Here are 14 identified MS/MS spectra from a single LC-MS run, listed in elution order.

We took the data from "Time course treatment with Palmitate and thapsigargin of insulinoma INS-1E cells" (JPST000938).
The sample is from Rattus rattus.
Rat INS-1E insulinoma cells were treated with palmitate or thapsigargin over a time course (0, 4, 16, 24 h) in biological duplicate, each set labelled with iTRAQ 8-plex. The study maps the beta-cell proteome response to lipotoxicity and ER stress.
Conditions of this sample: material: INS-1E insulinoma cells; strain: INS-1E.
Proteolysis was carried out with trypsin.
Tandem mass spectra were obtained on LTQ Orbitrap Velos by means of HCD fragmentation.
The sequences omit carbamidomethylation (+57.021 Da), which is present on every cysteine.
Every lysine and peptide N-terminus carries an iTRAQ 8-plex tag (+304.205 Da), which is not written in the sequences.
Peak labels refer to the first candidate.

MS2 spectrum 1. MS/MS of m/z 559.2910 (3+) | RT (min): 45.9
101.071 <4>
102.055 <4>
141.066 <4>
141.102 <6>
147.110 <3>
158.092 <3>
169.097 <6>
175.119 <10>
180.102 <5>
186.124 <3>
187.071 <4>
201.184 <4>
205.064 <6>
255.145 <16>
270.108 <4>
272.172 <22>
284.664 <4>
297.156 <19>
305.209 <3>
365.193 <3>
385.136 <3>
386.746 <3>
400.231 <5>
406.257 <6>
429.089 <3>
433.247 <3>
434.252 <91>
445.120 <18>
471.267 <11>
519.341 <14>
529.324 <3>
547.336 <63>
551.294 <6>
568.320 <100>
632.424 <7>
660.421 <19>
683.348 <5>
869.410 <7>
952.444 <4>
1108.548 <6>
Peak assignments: 568.320 = y5; 434.252 = b1; 547.336 = b2; 272.172 = y2; 660.421 = b3; 297.156 = int(PAQ); 255.145 = y2-NH3; 519.341 = a2; 471.267 = y4; 175.119 = y1; 869.410 = y8; 632.424 = a3; 205.064 = int(M[Oxidation]G); 141.102 = int(PA-CO); 1108.548 = b7; 169.097 = int(PA); 551.294 = y5-NH3; 406.257 = a1; 683.348 = y6; 400.231 = y3; 284.664 = y5(2+); 101.071 = imm. Q; 952.444 = y9-CH4SO; 187.071 = int(GE); 102.055 = imm. E; 158.092 = y1-NH3; 529.324 = b2-H2O; 305.209 = tag ion
Best candidate: ELIM[Oxidation]GEDPAQPR
P(correct): 0.99

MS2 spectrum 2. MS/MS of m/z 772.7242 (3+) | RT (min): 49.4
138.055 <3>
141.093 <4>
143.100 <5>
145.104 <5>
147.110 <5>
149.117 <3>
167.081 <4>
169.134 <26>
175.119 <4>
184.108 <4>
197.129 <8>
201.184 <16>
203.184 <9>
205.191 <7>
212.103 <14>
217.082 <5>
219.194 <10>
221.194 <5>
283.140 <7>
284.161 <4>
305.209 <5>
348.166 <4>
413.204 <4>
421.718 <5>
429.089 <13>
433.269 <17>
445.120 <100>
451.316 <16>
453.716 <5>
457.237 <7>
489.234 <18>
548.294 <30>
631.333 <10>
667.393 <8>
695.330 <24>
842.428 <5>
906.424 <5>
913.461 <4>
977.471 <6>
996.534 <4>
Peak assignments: 548.294 = b2; 695.330 = b3; 433.269 = b1; 451.316 = y1; 631.333 = b3-CH4SO; 667.393 = y3; 283.140 = int(PNA); 305.209 = tag ion; 906.424 = b5; 842.428 = b5-CH4SO; 913.461 = b6-CH4SO; 284.161 = int(PVS); 413.204 = int(PVSE)
Best candidate: QDM[Oxidation]PNAM[Oxidation]PVSELTDK
P(correct): 0.99

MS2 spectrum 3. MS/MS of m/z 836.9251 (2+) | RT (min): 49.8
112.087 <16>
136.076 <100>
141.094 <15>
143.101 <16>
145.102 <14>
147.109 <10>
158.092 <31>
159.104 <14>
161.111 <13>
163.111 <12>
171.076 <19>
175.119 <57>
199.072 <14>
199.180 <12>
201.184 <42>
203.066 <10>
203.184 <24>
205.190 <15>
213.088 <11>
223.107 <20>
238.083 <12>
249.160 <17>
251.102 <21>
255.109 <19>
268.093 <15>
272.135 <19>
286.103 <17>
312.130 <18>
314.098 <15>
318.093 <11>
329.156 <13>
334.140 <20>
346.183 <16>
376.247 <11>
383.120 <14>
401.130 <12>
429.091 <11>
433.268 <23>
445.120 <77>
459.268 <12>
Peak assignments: 136.076 = imm. Y; 175.119 = y1; 158.092 = y1-NH3; 433.268 = b1; 272.135 = y2-NH3; 346.183 = y3; 112.087 = imm. R-NH3; 329.156 = y3-NH3; 459.268 = y4; 318.093 = int(SDD)
Best candidate: QSDDTSYLLGNR
P(correct): 0.90

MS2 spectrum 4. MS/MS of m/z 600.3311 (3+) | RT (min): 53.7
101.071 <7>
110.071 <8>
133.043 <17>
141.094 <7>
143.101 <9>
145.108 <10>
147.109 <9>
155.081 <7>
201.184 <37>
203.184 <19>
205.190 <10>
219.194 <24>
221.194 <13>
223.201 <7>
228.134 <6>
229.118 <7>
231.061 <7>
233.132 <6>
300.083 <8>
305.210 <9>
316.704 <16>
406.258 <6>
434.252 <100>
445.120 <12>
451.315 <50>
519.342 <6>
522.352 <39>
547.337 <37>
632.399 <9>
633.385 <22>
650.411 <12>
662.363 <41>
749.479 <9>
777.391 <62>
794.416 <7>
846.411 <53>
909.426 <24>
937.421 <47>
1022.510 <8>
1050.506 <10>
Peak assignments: 434.252 = b1; 777.391 = b4; 451.315 = y1; 937.421 = b5; 662.363 = b3; 522.352 = y2; 547.337 = b2; 909.426 = a5; 633.385 = y3-NH3; 133.043 = imm. C(cam); 650.411 = y3; 1050.506 = b6; 305.210 = tag ion; 749.479 = y4; 632.399 = y3-H2O; 1022.510 = a6; 101.071 = imm. Q; 231.061 = int(DD); 229.118 = int(ID); 406.258 = a1; 228.134 = int(VQ); 519.342 = a2
Best candidate: EIDDCLVQAK
P(correct): 0.99

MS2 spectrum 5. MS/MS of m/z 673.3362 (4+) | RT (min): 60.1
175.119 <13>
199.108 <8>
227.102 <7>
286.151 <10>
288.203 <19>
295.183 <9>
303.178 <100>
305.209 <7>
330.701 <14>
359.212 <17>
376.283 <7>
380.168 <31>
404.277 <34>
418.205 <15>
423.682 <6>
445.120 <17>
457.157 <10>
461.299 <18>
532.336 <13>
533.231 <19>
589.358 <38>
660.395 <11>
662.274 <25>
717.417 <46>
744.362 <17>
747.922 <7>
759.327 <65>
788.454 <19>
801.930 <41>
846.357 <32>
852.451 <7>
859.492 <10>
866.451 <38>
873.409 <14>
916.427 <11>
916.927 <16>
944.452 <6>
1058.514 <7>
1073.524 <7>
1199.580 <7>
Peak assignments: 303.178 = y2; 759.327 = y6; 717.417 = b6; 801.930 = b14(2+); 589.358 = b4; 866.451 = b15(2+); 404.277 = b1; 846.357 = y7; 380.168 = y6(2+); 662.274 = y5; 788.454 = b7; 533.231 = y4; 461.299 = b2; 744.362 = int(PFREVD); 916.927 = y15(2+)+i; 418.205 = y3; 175.119 = y1; 532.336 = b3; 916.427 = y15(2+); 660.395 = b5; 286.151 = y2-NH3; 859.492 = b8; 457.157 = int(PEDD); 199.108 = int(PE-CO); 305.209 = tag ion; 227.102 = int(PE); 376.283 = a1; 423.682 = y7(2+)
Best candidate: VGAGAGAAPFREVDEISPEDDQR
P(correct): 0.99

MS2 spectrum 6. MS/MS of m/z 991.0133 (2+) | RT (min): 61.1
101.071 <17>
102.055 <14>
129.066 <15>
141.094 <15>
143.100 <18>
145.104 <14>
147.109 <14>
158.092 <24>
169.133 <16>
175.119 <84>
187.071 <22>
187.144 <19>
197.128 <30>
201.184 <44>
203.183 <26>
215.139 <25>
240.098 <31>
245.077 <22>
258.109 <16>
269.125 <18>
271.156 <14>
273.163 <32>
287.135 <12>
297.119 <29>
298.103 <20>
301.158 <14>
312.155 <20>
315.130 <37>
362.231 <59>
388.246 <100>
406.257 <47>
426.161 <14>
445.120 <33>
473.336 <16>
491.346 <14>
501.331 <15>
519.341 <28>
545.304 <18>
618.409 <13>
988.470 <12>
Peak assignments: 175.119 = y1; 406.257 = b1; 315.130 = int(EQG); 297.119 = int(EQG-H2O); 519.341 = b2; 158.092 = y1-NH3; 545.304 = y4; 101.071 = imm. Q; 501.331 = b2-H2O; 102.055 = imm. E; 491.346 = a2; 618.409 = b3; 287.135 = y2-NH3; 988.470 = y8
Best candidate: TLVM[Oxidation]LDEQGEQLER
P(correct): 0.90

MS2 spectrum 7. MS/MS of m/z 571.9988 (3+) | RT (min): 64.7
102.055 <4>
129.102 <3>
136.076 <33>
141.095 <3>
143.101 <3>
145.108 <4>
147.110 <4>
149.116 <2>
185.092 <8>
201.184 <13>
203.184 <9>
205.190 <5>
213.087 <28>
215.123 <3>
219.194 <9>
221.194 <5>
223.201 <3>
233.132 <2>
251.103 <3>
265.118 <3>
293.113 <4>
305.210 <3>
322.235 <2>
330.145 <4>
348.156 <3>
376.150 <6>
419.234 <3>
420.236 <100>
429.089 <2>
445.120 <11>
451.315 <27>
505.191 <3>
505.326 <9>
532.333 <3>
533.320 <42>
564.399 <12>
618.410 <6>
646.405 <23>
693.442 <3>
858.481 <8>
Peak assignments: 420.236 = b1; 533.320 = b2; 136.076 = imm. Y; 213.087 = int(PD); 451.315 = y1; 646.405 = b3; 564.399 = y2; 505.326 = a2; 185.092 = int(PD-CO); 858.481 = b5; 376.150 = int(PDY); 618.410 = a3; 102.055 = imm. E; 293.113 = int(YE); 305.210 = tag ion; 265.118 = int(YE-CO); 505.191 = int(PDYE); 693.442 = y3
Best candidate: DILPDYELK
P(correct): 0.99

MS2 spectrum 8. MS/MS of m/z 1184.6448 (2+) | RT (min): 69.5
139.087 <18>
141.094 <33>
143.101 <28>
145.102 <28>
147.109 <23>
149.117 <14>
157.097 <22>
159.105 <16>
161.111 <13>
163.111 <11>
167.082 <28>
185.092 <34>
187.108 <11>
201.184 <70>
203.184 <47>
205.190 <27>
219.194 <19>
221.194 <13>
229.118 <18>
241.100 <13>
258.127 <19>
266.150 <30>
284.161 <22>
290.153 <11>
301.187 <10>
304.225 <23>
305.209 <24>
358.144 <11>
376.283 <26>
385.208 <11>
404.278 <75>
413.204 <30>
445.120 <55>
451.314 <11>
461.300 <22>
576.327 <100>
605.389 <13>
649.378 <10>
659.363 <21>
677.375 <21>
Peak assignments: 576.327 = b3; 404.278 = b1; 266.150 = int(PSV-H2O); 413.204 = int(PSVE); 376.283 = a1; 305.209 = tag ion; 284.161 = int(PSV); 461.300 = b2; 677.375 = b4; 659.363 = b4-H2O; 605.389 = y3; 451.314 = y1; 649.378 = a4
Best candidate: VGDTIPSVEVFEGEPGK
P(correct): 0.90

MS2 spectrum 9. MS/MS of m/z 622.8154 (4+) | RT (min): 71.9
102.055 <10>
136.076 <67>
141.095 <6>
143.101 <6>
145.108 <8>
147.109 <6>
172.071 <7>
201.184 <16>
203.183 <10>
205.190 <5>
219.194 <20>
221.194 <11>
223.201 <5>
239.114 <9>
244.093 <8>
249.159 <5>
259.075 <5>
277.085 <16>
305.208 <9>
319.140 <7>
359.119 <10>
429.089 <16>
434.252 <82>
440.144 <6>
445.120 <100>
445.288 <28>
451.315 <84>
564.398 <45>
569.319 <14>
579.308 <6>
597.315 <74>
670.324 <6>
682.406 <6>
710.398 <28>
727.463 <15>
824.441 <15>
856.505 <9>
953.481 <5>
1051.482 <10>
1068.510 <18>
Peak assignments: 451.315 = y1; 434.252 = b1; 597.315 = b2; 136.076 = imm. Y; 564.398 = y2; 710.398 = b3; 1068.510 = b6; 277.085 = int(M[Oxidation]E); 824.441 = b4; 727.463 = y3; 569.319 = a2; 1051.482 = b6-NH3; 102.055 = imm. E; 359.119 = int(NED); 305.208 = tag ion; 856.505 = y4; 244.093 = int(NE); 172.071 = int(NG); 319.140 = int(NGF); 579.308 = b2-H2O; 682.406 = a3; 440.144 = int(M[Oxidation]EY); 953.481 = b5; 259.075 = int(M[Oxidation]E-H2O)
Best candidate: EYLNEDVNGFM[Oxidation]EYLK
P(correct): 0.99

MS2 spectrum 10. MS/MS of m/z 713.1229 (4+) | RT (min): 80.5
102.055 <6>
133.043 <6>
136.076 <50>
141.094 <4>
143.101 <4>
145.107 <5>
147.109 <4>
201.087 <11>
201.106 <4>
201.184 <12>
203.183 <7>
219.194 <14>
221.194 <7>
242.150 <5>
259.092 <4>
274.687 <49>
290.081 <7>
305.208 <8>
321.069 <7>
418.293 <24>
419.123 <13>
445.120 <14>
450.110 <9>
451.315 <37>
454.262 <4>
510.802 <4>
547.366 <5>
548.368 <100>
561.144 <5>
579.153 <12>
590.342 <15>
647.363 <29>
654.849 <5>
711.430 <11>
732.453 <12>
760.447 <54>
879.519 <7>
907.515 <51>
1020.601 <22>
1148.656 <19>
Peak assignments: 548.368 = y2; 760.447 = b5; 907.515 = b6; 136.076 = imm. Y; 274.687 = y2(2+); 451.315 = y1; 647.363 = b4; 418.293 = b1; 1020.601 = b7; 1148.656 = b8; 590.342 = b3; 419.123 = int(CEE); 732.453 = a5; 579.153 = int(CCEE); 711.430 = y3; 201.087 = int(AE); 450.110 = int(CCE); 305.208 = tag ion; 290.081 = int(CE); 879.519 = a6; 321.069 = int(CC); 102.055 = imm. E; 133.043 = imm. C(cam); 242.150 = int(LQ); 259.092 = int(EE)
Best candidate: LGDGLFLQCCEEVAELYPK
P(correct): 0.99

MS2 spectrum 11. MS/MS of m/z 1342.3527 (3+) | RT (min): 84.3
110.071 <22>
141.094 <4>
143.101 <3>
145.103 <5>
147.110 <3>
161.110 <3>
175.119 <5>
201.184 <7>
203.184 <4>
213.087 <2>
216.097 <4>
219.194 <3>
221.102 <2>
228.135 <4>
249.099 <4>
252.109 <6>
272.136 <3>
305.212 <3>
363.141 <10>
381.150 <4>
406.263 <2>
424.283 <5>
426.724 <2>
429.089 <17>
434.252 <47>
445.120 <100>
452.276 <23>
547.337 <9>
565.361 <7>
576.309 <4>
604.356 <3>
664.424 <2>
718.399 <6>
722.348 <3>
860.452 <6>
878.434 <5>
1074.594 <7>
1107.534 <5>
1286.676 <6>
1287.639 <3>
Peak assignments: 434.252 = b1; 110.071 = imm. H; 363.141 = int(HNE-H2O); 547.337 = b2; 1074.594 = y10; 1286.676 = y12; 860.452 = y8; 718.399 = b4; 175.119 = y1; 878.434 = b5; 1107.534 = b7; 576.309 = y5; 381.150 = int(HNE); 604.356 = b3; 305.212 = tag ion; 272.136 = y2-NH3; 406.263 = a1
Best candidate: EIGNCTQITNLDLQHNELLDLPDTIGNLSSLNR
P(correct): 0.90

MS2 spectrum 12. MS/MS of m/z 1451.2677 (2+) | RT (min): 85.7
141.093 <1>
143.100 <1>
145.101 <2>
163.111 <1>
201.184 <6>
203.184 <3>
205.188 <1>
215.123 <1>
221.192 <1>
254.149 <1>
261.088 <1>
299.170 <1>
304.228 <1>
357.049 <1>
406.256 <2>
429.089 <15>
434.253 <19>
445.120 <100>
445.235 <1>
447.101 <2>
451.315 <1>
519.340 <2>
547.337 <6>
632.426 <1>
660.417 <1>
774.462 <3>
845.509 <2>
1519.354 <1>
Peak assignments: 434.253 = b1; 547.337 = b2; 774.462 = b4; 519.340 = a2; 406.256 = a1; 660.417 = b3; 632.426 = a3; 451.315 = y1
Best candidate: ELLNALFSNPM[Oxidation]DDNLICAVK
P(correct): 0.90

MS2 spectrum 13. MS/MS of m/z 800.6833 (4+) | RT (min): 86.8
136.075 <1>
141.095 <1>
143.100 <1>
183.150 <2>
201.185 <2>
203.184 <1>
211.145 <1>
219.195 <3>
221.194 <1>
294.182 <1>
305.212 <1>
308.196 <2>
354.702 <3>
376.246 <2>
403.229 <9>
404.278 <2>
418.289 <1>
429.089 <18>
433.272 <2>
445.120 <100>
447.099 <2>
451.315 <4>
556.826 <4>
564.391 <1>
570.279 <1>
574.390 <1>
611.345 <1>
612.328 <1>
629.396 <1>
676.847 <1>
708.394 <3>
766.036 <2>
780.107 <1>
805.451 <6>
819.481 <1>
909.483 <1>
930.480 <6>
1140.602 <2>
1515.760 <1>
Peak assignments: 403.229 = y4(2+); 805.451 = y4; 930.480 = b7; 451.315 = y1; 556.826 = y7(2+); 354.702 = y3(2+); 708.394 = y3; 308.196 = int(PPL); 433.272 = b2; 376.246 = b1; 1140.602 = b9; 629.396 = b4; 305.212 = tag ion; 611.345 = y2; 570.279 = int(PLTEE)
Best candidate: AGPVGDEPLTEEILQSFPPLPPCK
P(correct): 0.90

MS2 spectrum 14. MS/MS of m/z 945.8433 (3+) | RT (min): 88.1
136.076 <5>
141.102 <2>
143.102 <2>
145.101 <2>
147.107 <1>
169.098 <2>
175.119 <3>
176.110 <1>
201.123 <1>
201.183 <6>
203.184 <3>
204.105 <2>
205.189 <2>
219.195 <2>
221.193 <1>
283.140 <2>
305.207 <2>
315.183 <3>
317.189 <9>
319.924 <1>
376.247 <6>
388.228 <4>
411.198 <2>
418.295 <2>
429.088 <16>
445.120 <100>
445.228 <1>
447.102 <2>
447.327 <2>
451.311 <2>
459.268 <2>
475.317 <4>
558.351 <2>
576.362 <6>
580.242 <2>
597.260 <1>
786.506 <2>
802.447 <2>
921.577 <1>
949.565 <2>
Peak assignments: 376.247 = b1; 576.362 = b3; 136.076 = imm. Y; 475.317 = b2; 175.119 = y1; 558.351 = b3-H2O; 786.506 = b5; 949.565 = b6; 802.447 = y7; 459.268 = y4; 305.207 = tag ion; 447.327 = a2; 921.577 = a6
Best candidate: AVTPLYPANQADIIFDITEGNLR
P(correct): 0.90